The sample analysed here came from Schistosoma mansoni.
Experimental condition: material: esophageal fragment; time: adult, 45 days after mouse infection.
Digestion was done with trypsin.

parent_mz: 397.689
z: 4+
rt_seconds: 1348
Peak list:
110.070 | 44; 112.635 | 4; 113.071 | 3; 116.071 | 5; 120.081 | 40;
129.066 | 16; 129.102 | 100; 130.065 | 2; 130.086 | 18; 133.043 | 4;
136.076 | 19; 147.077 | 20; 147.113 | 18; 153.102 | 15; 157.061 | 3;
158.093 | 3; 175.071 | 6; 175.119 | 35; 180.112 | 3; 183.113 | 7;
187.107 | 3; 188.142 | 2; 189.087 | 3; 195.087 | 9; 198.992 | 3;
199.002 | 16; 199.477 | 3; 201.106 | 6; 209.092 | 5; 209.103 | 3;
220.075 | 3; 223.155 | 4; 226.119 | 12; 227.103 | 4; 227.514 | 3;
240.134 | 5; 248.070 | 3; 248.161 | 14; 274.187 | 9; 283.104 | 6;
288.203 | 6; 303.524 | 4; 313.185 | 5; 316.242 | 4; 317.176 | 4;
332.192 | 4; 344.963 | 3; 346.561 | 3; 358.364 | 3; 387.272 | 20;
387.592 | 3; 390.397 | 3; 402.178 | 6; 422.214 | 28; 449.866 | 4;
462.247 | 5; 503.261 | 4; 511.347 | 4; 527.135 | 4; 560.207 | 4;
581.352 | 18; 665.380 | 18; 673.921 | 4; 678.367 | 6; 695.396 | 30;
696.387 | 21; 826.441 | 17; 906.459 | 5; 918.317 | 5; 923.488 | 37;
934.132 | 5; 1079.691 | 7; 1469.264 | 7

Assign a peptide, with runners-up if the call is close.
SSDKSC(cam)PMNGHIVR
How sure: 0.99

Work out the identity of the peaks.
imm(H) 110.07, imm(C(cam)) 133.04, a2 147.08, b2-H2O 157.06, y1-NH3 158.09, b2 175.07, y1 175.12, y2 274.19, y3 387.27, internal NGHI 422.21, y8²⁺ 462.25, y5 581.35, y6-NH3 678.37, y6 695.40, y7 826.44, y8-NH3 906.46, y8 923.49

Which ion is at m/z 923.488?
m/z 923.488 = y8; the last 8 residues (PMNGHIVR), charge 1+.

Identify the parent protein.
200-kDa GPI-anchored surface glycoprotein (A0A3Q0KCT5), residues 375 to 388; the same sequence is also encoded elsewhere (other genes: 1).